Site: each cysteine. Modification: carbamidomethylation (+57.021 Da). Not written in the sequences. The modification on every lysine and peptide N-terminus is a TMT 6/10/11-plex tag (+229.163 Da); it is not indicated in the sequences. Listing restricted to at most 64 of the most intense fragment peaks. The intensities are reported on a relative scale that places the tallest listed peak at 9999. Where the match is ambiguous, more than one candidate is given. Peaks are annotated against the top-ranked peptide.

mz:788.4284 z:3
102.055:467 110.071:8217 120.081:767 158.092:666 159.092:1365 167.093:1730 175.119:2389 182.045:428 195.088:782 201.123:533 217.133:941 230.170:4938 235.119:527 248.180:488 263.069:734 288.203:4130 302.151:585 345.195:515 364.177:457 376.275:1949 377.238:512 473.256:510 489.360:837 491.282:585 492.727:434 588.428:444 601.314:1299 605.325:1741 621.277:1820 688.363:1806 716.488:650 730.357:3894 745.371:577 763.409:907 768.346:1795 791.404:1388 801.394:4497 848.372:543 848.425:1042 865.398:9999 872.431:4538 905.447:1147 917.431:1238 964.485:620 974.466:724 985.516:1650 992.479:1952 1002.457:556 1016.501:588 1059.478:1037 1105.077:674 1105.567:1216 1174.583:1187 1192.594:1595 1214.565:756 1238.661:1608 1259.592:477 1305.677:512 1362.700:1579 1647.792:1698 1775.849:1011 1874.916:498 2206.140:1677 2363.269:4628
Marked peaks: y1 +K = 376.275 | y2 +L = 489.360 | y3 +V = 588.428 | y4 +Q = 716.488 | b8 = 1238.661 | b11 +MYD = 1647.792 | b12 +Q = 1775.849 | b13 +V = 1874.916 | parent = 2363.269 | imm. F = 120.081 | whole tag = 230.170
Plausible peptides:
1. GFSGGMKDMYDQVLK (0.90)
PTMs: only the fixed ones | Elemental formula: C97[13C]12H174N21[15N]3O29S2 | Mass error: +0.0 ppm | Share of listed intensity explained: 19% | Backbone bonds with an ion: 5 of 14 | Neutral mass: 2362.263 Da | Order taken from the database: G1-D8, M9-D11

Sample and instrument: Biological source: Homo sapiens. Sample details: material: esophageal biopsy; multiplexed: Barrett's esophagus, paired adjacent normal and non-Barrett's control biopsies. The peptides result from digestion with trypsin. The instrument in this experiment was Q Exactive HF-X. The peak lists were processed by MaxQuant, which moves fragments of known charge to their 1+ m/z.